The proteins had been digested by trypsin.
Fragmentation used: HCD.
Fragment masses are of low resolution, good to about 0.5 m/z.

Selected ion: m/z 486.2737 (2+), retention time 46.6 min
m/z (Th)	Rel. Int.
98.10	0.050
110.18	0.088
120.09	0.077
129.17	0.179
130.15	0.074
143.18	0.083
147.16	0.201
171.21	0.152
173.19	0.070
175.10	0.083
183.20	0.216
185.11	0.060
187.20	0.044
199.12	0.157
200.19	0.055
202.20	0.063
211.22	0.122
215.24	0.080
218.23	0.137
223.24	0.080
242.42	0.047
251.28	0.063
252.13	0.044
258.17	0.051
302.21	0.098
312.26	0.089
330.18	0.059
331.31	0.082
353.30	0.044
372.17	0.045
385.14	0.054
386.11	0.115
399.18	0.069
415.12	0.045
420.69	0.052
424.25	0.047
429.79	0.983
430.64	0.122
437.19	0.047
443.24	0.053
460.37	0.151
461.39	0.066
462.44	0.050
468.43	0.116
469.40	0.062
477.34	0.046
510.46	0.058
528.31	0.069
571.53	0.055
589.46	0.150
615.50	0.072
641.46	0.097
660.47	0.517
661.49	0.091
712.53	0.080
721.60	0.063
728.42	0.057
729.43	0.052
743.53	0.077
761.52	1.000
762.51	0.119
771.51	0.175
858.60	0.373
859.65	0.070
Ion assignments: 147.16 = y1+ +K | 218.23 = y2+ +A | 331.31 = y3+ +L | 460.37 = y4+ +E | 589.46 = y5+ +E | 660.47 = y6+ +A | 761.52 = y7+ +T | 858.60 = y8+ +P | 429.79 = y8++ | 211.22 = b2+ +LP | 312.26 = b3+ +T | 641.46 = b6+ +AEE | 129.17 = y1-H2O+ | 743.53 = y7-H2O+ | 183.20 = a2+ | 477.34 = parent-H2O++ | 661.49 = y6+ 13C | 762.51 = y7+ 13C | 859.65 = y8+ 13C
Matches:
1. LPTAEELAK (firm)
Molecular formula: C43H74N10O15; Calculated mass: 970.5335 Da; Precursor mass error: -0.7 ppm; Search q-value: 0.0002; Protein: Citrate synthase (gltA, Q9RWB2); Observed mass: 970.533 Da; Residues the ladder does not order: none